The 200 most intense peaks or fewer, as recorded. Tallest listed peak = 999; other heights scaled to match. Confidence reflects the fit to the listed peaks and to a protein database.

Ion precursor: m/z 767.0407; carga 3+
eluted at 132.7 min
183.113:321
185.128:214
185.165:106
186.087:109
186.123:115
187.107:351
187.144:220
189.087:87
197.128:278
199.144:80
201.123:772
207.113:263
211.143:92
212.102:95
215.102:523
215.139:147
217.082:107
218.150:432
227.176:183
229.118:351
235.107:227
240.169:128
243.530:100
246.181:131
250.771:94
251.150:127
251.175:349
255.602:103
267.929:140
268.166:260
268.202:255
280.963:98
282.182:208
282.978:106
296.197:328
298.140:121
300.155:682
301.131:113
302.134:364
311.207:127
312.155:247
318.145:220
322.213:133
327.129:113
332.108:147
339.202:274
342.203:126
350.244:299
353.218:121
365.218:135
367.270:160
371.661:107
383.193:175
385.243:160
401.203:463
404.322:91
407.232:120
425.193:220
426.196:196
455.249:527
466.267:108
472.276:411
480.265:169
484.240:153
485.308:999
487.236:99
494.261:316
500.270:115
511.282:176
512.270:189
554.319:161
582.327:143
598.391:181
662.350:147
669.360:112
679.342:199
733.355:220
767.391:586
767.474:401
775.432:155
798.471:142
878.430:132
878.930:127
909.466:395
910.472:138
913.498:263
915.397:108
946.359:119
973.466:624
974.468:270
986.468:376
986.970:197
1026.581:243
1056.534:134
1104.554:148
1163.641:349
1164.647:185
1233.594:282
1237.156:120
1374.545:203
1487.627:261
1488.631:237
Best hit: VDISEDENAYHLDAELPGIAK
Estimated confidence: 99%
Next best: nothing close
Mods: none | Bonds covered: 10 of 20 | Protein: Heat shock protein, HSP20 family (CT0644, Q8KEP2) | Residues: 30-50 | Protein's organism: Chlorobaculum tepidum | Precursor neutral mass: 2298.100 Da | Order not shown by the fragments: V1-D2, S4-E5, D6-Y10, A14-E15, P17-I19, A20-K21
Matched peaks: y5 485.308; y2-NH3 201.123; int LDA 300.155; b2 215.102; y2 218.150; y18^2 986.468; a2 187.107; y11 1163.641; int PGIA 339.202; y9 913.498; int LPG 268.166; y10 1026.581; y18^2 M+1 986.970; y11 M+1 1164.647; y6 598.391; int SED 332.108; y11^2 582.327; y8 798.471; y16^2 878.430; y16^2 M+1 878.930

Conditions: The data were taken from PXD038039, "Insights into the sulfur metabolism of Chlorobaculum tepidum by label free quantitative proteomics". Sample: Chlorobaculum tepidum TLS. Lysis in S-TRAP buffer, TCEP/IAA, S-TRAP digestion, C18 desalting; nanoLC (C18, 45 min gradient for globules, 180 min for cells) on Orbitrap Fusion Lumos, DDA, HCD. Conditions of this sample: material: whole cell lysate; time: 40 hours post incubation. Digested with trypsin. Peptides were fragmented with HCD.